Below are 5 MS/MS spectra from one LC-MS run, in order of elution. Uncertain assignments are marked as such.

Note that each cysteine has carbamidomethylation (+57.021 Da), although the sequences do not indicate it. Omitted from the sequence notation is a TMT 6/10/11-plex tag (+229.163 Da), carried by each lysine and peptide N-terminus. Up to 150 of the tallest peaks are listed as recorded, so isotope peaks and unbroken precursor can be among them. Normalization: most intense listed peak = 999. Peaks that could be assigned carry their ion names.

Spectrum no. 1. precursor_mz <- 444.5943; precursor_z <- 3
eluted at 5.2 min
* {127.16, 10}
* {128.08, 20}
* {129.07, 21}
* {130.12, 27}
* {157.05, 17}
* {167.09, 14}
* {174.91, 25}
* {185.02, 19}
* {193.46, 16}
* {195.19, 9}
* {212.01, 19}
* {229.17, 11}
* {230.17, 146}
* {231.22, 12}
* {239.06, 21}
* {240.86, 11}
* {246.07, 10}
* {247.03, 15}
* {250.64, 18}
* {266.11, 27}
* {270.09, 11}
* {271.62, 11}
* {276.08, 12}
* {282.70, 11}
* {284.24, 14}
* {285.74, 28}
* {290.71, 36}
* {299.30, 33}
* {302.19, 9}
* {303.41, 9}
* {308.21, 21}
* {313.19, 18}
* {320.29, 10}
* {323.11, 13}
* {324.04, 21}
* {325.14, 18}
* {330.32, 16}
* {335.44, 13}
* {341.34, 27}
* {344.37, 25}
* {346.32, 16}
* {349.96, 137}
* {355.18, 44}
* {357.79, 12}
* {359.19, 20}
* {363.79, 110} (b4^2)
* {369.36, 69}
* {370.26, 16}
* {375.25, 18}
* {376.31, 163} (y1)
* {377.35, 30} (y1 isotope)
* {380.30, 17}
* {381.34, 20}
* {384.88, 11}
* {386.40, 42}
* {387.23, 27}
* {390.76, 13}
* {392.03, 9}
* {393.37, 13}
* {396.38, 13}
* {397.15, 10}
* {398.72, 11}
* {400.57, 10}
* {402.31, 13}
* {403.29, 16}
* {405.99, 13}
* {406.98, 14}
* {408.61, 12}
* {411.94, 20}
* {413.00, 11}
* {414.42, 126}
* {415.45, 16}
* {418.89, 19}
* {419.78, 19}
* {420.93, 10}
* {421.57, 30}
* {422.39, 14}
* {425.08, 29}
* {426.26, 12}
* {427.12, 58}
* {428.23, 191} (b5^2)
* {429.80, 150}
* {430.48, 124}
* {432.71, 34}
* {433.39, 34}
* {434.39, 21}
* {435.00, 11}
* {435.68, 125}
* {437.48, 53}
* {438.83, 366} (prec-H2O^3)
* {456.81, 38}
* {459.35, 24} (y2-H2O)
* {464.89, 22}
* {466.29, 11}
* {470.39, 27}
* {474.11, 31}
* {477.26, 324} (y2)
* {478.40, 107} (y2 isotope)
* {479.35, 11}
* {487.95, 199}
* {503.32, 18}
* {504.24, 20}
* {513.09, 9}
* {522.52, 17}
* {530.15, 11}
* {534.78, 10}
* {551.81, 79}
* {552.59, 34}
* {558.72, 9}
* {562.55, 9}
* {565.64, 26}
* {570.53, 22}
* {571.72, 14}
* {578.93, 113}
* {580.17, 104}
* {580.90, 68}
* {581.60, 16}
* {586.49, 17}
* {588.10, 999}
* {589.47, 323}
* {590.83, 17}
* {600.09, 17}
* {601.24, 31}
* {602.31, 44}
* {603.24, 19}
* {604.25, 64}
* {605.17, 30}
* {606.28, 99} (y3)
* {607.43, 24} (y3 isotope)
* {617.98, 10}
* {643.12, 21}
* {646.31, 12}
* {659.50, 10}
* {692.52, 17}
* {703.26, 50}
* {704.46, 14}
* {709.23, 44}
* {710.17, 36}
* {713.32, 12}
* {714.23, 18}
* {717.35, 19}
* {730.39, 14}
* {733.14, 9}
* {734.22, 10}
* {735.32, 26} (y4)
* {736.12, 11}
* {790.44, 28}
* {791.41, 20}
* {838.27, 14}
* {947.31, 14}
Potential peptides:
- RPNEETK [very strong, 98%]
Elemental formula: C51[13C]8H100N14[15N]2O18
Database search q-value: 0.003

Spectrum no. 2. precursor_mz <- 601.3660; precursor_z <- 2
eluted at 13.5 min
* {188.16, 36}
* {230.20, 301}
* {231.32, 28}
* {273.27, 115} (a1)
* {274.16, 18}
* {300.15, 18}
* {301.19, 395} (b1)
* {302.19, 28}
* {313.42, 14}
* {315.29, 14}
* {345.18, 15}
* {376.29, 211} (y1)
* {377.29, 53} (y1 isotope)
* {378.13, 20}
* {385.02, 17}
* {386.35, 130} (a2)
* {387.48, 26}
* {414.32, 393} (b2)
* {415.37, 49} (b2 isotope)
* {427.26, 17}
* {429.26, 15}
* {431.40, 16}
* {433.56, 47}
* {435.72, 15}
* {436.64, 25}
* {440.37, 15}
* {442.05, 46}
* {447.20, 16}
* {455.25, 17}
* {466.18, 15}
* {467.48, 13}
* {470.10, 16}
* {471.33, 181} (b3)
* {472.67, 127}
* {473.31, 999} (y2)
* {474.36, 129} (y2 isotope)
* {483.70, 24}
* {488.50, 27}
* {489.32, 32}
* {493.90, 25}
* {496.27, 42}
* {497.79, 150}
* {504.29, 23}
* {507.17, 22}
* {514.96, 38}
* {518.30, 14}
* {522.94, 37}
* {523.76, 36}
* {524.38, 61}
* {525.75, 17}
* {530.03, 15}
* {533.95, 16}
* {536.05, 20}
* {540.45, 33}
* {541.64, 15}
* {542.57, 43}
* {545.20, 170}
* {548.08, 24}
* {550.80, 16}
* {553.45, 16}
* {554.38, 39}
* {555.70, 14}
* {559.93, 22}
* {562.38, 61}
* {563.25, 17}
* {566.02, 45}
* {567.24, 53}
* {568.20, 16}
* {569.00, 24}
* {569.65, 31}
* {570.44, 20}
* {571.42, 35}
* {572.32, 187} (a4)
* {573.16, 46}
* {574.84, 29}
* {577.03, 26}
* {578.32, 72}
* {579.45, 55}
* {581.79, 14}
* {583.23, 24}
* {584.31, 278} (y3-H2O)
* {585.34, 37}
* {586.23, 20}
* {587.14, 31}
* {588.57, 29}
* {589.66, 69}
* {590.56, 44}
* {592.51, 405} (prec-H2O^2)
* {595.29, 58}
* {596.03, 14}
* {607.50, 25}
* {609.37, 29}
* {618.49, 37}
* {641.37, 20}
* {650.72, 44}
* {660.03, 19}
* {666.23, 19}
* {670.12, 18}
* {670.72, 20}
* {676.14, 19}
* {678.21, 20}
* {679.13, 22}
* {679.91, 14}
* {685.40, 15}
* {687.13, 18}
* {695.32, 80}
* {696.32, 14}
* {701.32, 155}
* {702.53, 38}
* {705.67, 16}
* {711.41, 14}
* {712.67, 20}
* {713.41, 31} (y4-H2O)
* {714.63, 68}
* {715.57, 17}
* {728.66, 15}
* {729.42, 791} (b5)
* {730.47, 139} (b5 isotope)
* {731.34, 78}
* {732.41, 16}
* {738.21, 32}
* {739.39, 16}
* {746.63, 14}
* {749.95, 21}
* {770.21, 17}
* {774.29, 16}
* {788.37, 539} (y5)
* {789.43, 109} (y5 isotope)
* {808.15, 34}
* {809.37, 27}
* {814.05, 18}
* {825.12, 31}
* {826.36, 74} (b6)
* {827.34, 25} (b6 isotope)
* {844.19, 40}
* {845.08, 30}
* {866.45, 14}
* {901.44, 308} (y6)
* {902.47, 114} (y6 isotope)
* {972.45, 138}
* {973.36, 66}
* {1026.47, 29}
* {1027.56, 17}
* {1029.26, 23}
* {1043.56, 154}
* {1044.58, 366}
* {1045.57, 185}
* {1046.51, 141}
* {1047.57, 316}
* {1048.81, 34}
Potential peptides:
- ALGEEPK [moderate, 80%]

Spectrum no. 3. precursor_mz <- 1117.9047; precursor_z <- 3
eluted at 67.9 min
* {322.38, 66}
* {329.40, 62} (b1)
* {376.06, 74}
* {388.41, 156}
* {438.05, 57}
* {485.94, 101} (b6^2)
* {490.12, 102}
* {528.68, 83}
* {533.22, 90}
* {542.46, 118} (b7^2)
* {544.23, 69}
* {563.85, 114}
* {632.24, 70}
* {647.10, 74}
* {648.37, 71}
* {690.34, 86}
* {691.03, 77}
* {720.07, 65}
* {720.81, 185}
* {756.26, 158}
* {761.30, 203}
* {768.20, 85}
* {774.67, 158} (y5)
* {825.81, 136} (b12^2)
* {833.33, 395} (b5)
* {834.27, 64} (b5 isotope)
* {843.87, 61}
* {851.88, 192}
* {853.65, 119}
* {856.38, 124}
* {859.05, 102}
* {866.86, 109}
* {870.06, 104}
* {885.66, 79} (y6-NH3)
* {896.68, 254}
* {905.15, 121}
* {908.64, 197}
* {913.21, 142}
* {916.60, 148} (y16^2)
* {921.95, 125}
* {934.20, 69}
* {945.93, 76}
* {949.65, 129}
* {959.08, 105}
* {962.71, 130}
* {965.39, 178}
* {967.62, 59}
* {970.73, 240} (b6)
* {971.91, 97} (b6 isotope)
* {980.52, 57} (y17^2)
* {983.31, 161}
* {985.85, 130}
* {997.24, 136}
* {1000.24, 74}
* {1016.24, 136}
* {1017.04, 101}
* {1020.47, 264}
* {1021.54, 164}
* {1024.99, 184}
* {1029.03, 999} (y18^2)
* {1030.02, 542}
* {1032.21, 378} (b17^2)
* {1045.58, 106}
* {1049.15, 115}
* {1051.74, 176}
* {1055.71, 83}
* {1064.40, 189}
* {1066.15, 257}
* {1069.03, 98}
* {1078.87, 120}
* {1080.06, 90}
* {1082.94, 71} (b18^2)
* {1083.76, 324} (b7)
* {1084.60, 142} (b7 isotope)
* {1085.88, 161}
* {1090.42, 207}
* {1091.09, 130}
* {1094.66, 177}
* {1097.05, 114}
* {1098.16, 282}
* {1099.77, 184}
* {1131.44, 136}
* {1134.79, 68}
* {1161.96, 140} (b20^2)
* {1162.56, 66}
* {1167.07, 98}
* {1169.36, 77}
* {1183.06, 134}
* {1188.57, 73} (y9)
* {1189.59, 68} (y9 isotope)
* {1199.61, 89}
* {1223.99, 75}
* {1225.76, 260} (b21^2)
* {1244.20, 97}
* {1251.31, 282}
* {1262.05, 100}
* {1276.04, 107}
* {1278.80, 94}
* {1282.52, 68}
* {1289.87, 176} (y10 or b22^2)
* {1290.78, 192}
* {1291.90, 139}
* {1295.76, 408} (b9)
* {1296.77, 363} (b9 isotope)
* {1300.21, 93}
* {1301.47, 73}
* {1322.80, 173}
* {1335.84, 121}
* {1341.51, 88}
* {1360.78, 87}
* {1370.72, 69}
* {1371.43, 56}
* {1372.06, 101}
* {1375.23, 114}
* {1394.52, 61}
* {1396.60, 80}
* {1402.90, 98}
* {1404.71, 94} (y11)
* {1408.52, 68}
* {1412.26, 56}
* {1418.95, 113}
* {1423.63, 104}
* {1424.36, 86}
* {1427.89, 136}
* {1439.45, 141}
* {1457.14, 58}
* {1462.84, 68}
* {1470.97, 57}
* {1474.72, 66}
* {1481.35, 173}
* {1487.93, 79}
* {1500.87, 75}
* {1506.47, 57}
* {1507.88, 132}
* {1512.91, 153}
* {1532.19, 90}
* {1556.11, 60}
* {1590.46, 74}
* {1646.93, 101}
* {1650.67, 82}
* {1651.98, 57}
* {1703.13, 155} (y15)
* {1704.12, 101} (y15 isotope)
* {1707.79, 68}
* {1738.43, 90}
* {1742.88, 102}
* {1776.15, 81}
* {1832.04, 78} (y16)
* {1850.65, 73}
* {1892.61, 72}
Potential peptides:
- VLEFDHLPDPQEGPGSDTGTQQEGVLK [very strong, 99%]
Elemental formula: C141[13C]8H233N35[15N]2O50
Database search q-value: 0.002

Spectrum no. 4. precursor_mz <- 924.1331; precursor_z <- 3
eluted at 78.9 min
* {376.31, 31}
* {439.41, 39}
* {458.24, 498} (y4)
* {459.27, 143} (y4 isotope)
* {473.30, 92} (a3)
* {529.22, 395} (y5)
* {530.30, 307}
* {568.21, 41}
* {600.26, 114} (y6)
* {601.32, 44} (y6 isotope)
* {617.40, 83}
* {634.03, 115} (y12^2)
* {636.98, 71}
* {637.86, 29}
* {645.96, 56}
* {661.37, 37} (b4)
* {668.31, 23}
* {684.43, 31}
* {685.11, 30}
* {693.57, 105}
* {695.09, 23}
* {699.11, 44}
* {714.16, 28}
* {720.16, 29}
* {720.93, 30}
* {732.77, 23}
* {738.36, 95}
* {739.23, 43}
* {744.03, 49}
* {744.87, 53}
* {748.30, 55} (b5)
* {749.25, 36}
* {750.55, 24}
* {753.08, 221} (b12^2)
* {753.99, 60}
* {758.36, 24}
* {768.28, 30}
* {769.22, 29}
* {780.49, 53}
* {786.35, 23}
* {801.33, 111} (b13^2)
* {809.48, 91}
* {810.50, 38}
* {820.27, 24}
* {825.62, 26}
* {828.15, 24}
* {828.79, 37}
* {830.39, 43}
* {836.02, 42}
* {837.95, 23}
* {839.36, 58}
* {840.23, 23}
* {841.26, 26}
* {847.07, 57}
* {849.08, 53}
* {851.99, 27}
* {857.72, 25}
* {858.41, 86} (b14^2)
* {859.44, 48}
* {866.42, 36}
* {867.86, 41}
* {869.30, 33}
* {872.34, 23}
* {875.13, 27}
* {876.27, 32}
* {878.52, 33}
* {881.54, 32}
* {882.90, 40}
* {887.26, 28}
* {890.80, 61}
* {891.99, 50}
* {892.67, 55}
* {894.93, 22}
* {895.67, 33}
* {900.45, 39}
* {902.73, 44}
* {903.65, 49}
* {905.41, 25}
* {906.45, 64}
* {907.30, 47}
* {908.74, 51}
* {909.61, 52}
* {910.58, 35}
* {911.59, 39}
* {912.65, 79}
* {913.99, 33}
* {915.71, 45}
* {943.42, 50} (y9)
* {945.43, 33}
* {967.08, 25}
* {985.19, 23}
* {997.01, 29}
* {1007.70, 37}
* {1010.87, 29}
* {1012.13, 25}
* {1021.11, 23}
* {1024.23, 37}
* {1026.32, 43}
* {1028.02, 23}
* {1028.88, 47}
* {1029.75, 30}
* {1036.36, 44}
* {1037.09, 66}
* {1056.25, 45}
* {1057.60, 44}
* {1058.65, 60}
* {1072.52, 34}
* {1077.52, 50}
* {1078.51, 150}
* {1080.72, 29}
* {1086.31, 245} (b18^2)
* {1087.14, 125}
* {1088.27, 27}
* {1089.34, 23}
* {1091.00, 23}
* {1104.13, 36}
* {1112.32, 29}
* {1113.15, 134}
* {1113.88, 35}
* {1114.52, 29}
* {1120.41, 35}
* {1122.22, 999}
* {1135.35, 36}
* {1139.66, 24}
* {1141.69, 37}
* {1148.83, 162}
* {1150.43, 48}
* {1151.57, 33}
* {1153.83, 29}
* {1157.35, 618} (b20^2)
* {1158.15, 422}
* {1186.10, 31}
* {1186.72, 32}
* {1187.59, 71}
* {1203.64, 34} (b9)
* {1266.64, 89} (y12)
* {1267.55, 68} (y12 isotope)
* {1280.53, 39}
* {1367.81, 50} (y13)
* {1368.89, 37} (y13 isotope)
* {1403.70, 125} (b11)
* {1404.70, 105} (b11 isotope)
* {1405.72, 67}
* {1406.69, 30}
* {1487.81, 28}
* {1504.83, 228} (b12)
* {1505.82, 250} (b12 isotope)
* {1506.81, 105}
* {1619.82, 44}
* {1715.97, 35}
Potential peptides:
- TGLCSPEDNSLTPLLDEVAAPEGR [very strong, 99%]
Elemental formula: C114[13C]4H193N30[15N]O43S
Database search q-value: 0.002

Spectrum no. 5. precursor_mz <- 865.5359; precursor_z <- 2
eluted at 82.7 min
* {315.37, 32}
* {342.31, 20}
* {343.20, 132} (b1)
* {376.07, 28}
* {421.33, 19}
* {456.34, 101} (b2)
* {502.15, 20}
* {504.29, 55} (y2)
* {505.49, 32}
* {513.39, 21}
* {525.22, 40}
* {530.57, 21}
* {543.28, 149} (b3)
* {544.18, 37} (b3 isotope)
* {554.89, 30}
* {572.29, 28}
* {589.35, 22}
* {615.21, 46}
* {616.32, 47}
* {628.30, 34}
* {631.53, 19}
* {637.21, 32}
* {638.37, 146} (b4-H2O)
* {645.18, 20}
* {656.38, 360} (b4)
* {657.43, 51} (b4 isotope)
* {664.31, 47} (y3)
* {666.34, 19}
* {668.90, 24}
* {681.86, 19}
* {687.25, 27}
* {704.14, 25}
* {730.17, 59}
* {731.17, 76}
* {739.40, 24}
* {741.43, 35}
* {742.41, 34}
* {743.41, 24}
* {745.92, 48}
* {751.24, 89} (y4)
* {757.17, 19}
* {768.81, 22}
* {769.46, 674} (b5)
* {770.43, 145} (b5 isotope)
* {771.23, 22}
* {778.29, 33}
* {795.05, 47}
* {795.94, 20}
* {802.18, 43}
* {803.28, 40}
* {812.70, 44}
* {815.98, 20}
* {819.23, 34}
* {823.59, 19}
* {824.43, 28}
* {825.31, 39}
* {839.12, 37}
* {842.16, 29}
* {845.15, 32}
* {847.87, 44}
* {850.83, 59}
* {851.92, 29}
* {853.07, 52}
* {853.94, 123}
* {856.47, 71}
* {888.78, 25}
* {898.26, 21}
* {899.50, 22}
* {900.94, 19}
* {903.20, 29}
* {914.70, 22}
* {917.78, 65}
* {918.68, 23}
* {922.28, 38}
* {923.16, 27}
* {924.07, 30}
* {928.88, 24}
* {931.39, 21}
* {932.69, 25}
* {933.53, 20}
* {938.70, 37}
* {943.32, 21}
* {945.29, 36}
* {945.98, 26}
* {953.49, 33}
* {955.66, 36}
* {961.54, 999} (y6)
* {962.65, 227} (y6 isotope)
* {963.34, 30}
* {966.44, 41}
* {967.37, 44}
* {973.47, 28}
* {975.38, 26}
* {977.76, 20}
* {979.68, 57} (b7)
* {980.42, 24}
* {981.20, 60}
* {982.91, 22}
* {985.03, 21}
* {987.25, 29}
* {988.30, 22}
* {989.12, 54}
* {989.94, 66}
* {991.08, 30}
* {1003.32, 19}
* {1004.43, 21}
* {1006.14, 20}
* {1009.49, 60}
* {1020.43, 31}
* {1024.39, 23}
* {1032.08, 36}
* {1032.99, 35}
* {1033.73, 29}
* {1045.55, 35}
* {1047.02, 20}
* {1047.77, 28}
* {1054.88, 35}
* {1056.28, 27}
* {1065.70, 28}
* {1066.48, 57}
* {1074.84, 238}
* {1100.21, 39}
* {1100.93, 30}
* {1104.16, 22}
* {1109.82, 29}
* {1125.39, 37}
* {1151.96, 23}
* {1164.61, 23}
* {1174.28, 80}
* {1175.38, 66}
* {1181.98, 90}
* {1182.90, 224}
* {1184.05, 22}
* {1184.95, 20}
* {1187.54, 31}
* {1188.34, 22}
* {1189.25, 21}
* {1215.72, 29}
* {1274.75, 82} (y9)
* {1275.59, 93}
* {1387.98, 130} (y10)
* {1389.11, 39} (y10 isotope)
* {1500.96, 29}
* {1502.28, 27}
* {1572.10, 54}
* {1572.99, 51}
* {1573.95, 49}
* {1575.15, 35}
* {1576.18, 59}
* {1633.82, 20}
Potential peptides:
- LLSLLPLSCQK [very strong, 99%]
Elemental formula: C73[13C]8H142N16[15N]2O20S
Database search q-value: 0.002

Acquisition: The sample was prepared from Homo sapiens. The sample: material: cells (streptavidin-enriched proximity-labeled proteins); genotype: doxycycline-inducible AT1R-APEX overexpression; extract: biotin-streptavidin enrichment; method: TMT multiplexed labeling, Orbitrap. Protein digestion was performed with trypsin. Note that fragmentation was by CID. MS2 resolution: low (0.5 m/z tolerance).